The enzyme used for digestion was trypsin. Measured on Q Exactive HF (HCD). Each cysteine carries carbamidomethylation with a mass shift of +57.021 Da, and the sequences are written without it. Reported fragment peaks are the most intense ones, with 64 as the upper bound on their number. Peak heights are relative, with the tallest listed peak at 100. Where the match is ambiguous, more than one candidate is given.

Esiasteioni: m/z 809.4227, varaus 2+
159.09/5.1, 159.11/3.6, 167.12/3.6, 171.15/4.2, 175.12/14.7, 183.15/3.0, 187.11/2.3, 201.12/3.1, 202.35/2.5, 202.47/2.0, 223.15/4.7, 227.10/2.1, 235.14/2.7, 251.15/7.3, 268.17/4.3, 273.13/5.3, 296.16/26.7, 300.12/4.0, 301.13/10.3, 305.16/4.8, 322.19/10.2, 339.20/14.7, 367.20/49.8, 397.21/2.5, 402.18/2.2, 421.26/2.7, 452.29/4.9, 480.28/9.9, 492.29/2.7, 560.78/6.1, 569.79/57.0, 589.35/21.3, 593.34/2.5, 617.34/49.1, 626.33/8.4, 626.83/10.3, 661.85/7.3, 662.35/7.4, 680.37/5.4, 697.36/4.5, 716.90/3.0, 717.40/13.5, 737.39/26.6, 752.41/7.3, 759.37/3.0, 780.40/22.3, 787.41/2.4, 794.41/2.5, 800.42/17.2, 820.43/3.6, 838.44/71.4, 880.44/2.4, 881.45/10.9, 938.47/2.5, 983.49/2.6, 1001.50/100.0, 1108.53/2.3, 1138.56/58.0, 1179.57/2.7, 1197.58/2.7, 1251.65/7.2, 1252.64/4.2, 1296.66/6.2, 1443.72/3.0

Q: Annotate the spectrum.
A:
- y1, 175.12
- y2, 322.19
- y3, 421.26
- y4, 492.29
- y5, 593.34
- y6, 680.37
- y7, 737.39
- y8, 838.44
- y9, 1001.50
- y10, 1138.56
- y10²⁺, 569.79
- y11, 1251.65
- y11²⁺, 626.33
- y12²⁺, 661.85
- y13²⁺, 697.36
- b3, 296.16
- b4, 367.20
- b5, 480.28
- b6, 617.34
- b7, 780.40
- b8, 881.45
- b9, 938.47
- b12, 1197.58
- b13, 1296.66
- b14, 1443.72
- y2-NH3, 305.16
- y8-H2O, 820.43
- y9-H2O, 983.49
- y10-H2O²⁺, 560.78
- b11-H2O, 1108.53
- b12-H2O, 1179.57
- a3, 268.17
- a4, 339.20
- a5, 452.29
- a6, 589.35
- a7, 752.41
- precursor-H2O²⁺, 800.42
- internal LH-CO, 223.15
- internal LH, 251.15
- internal HY-CO, 273.13
- internal HY, 301.13
- internal HYT, 402.18
- y11²⁺+i, 626.83
- y12²⁺+i, 662.35

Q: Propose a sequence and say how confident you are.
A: [Gln->pyro-Glu]-QLAALHYTGSTAVFR (0.99)

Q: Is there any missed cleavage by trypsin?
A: Missed cleavages: none.

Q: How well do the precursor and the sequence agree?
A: Theoretical m/z 809.4228; mass error -0.2 ppm.